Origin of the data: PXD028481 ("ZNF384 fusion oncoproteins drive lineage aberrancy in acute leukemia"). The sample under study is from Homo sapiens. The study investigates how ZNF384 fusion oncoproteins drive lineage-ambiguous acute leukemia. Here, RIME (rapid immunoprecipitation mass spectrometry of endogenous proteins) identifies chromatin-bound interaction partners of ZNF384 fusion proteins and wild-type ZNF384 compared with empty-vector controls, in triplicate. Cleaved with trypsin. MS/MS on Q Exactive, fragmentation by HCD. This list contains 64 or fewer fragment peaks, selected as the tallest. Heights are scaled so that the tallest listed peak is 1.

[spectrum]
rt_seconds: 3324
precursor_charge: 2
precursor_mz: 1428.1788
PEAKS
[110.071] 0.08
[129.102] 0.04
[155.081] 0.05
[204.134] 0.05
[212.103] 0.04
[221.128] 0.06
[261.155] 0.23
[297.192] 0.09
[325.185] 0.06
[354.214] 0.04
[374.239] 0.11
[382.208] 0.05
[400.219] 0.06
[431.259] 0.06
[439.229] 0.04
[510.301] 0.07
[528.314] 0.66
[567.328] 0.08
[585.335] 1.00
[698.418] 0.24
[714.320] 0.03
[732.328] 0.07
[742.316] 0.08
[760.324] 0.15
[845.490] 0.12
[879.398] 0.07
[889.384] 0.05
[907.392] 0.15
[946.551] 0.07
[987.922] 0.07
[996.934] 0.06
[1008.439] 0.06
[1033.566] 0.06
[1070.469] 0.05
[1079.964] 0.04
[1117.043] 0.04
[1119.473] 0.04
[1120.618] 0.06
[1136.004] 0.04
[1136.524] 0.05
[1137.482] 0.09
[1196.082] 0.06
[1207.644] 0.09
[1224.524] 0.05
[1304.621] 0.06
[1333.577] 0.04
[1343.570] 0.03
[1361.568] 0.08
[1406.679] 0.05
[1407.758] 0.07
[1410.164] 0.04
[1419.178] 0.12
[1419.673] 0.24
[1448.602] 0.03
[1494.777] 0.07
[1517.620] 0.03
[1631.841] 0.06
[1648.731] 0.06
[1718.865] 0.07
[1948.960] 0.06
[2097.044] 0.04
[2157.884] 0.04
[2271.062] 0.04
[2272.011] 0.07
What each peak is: 585.34 -> y7, 528.31 -> y6, 1419.67 -> precursor-NH3²⁺, 698.42 -> y8, 261.16 -> y3, 760.32 -> b7, 907.39 -> b8, 845.49 -> y9, 1419.18 -> precursor-H2O²⁺, 374.24 -> y4, 1137.48 -> b10, 1207.64 -> y13, 742.32 -> b7-H2O, 110.07 -> imm H, 1361.57 -> b12, 1718.87 -> y18, 1494.78 -> y16, 732.33 -> a7, 1407.76 -> y15, 879.40 -> a8, 996.93 -> b19-H2O²⁺, 431.26 -> y5, 1008.44 -> b9, 1033.57 -> y11, 325.19 -> int. LGPG, 1648.73 -> b15, 221.13 -> a2, 1196.08 -> y24²⁺, 1948.96 -> y20, 1631.84 -> y17, 1224.52 -> b11, 889.38 -> b8-H2O, 1070.47 -> b20-H2O²⁺, 155.08 -> int. GP, 204.13 -> y2, 382.21 -> int. PGLGG, 1117.04 -> y22²⁺, 1119.47 -> b10-H2O, 129.10 -> y1-H2O, 1333.58 -> a12, 212.10 -> int. GPG, 1136.00 -> b21²⁺, 1517.62 -> b14-H2O, 1448.60 -> b13, 1343.57 -> b12-H2O
Possible sequences:
- TFSEGTHFTESHSSLSSSTFLGPGLGGK (very high)
Modified residues: none
Formula: C125H187N33O44
Calculated mass: 2854.3410 Da
Explained intensity: 83%
Organism: Homo sapiens
Residues whose order the peaks leave open: T1-E4, G5-T6, S14-L15, S18-T19, G27-K28